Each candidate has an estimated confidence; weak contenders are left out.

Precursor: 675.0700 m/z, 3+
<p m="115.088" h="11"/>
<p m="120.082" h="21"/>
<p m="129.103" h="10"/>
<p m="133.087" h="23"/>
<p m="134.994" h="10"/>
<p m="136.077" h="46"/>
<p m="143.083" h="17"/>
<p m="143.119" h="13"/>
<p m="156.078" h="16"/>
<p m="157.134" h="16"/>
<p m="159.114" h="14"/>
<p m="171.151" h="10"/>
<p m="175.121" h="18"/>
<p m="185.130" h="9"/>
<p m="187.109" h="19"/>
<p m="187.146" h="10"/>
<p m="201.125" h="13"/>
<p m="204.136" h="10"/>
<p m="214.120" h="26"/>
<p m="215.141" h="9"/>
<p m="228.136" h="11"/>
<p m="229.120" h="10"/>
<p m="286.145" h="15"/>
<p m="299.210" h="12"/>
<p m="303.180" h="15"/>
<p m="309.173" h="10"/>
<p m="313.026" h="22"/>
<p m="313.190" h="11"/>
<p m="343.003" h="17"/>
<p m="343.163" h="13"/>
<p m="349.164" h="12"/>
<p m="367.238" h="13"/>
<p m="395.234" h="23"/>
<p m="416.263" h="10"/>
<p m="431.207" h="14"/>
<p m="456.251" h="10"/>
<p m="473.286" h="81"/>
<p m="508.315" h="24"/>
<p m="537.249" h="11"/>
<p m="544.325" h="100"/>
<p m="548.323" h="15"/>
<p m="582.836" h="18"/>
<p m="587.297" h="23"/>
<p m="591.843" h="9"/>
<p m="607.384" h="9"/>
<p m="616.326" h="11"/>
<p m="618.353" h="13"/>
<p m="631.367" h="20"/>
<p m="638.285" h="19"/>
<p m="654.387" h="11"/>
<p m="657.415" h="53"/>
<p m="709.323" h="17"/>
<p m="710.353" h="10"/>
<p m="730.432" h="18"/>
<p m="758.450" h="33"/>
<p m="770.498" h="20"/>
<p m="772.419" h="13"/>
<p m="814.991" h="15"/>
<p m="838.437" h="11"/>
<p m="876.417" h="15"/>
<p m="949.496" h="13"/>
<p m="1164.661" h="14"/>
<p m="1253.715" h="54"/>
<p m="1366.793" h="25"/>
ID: [-17.0265]-QGILLVRFNASALLAGLGAR (almost certain, 99%)
Modifications: cyclisation to pyroglutamate on the N-terminus | Monoisotopic mass: 2022.1738 Da | Cleavages seen: 12 of 19 | Organism: Homo sapiens | Residues whose order the peaks leave open: Q1-L4, R7-A10, G18-A19
Explained peaks:
- F immonium, 120.082
- internal AL-CO, 157.134
- y1, 175.121
- internal AL, 185.130
- internal GLG, 228.136
- y3, 303.180
- a4, 367.238
- b4, 395.234
- y4, 416.263
- y5-NH3, 456.251
- y5, 473.286
- b5, 508.315
- y6, 544.325
- b10²⁺, 548.323
- b11-H2O²⁺, 582.836
- b11²⁺, 591.843
- b6, 607.384
- b12-H2O²⁺, 618.353
- y7, 657.415
- y15²⁺, 758.450
- y8, 770.498
- y16²⁺, 814.991
- b11-H2O, 1164.661
- b12, 1253.715
- b13, 1366.793

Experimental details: This one is from Homo sapiens. The peptides result from digestion with trypsin. The peptide ions were fragmented by HCD.